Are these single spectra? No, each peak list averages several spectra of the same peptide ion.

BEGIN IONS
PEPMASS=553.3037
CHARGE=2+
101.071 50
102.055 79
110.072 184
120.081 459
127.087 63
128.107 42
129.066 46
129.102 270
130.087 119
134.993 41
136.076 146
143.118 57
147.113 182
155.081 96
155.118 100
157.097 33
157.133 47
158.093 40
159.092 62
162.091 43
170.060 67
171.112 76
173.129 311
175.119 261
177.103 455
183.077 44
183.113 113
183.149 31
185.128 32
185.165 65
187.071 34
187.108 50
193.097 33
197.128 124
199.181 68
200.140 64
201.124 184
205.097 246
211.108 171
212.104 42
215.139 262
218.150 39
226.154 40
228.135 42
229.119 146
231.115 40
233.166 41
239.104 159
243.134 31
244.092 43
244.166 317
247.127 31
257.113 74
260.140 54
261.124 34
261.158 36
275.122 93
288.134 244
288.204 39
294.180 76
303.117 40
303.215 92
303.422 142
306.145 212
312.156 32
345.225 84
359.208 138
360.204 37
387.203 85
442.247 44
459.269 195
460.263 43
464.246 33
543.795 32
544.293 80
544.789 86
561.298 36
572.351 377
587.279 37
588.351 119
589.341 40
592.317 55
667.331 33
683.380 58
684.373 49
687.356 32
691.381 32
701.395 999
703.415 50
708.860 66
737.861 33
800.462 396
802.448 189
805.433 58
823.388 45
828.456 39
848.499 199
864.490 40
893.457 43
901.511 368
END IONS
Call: GFTVELNGIR (secure)
Elemental formula: C49H80N14O15
Monoisotopic mass: 1104.5928 Da
Share of listed intensity explained: 56%
Cleavages seen: 8 of 9
Residues the ladder does not order: G1-F2
Fragment assignments: 701.395: y6; 120.081: immonium F; 177.103: a2; 800.462: y7; 572.351: y5; 901.511: y8; 173.129: int(TV-CO); 215.139: int(EL-CO); 175.119: y1; 205.097: b2; 288.134: b3-H2O; 306.145: b3; 459.269: y4; 201.124: int(TV); 211.108: int(VE-H2O); 229.119: int(VE); 183.113: int(TV-H2O); 544.789: precursor-NH3^2; 387.203: b4-H2O; 345.225: y3; 544.293: precursor-H2O^2; 102.055: immonium E; 171.112: int(GI); 200.140: int(LN-CO); 683.380: y6-H2O; 143.118: int(GI-CO); 684.373: y6-NH3; 228.135: int(LN); 158.093: y1-NH3; 288.204: y2; 243.134: int(EL)

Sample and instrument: Organism of origin: Escherichia coli. Frag. method: HCD.